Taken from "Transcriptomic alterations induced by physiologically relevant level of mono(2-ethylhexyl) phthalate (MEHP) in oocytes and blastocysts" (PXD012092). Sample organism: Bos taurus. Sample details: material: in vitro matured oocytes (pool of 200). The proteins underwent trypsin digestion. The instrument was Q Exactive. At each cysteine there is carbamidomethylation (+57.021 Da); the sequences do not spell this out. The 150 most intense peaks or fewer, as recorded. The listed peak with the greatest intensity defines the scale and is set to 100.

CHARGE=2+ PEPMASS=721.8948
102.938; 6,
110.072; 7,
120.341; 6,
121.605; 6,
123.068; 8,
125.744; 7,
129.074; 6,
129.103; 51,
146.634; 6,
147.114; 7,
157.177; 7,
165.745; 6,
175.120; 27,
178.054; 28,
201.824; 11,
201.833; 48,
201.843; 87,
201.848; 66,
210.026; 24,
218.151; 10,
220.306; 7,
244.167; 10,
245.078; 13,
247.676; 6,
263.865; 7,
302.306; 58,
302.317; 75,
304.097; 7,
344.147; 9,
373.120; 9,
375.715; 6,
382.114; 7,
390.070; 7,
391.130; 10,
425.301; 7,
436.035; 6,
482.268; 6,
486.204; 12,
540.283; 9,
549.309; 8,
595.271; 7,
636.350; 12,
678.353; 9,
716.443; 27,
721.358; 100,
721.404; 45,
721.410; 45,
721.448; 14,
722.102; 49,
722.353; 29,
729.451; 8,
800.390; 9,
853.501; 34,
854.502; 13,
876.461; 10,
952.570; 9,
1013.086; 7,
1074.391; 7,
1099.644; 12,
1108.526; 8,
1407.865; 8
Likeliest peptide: EDVFVHQTAIKR
Confidence: almost certain
Chemical formula: C64H103N19O19
Calculated monoisotopic mass: 1441.7678 Da
Precursor error: +5.0 ppm
Explained intensity: 13%
Cleavages seen: 6 of 11
From protein: Y-box binding protein 2 (YBX2, A0A3Q1LU70)
Neutral mass: 1441.775 Da
Order not shown by the fragments: E1-D2, Q7-K11
Peaks accounted for: 175.120 [y1]; 716.443 [y6]; 853.501 [y7]; 952.570 [y8]; 1099.644 [y9]; 245.078 [b2]; 344.147 [b3]; 110.072 [H immonium]; 854.502 [y7 M+1]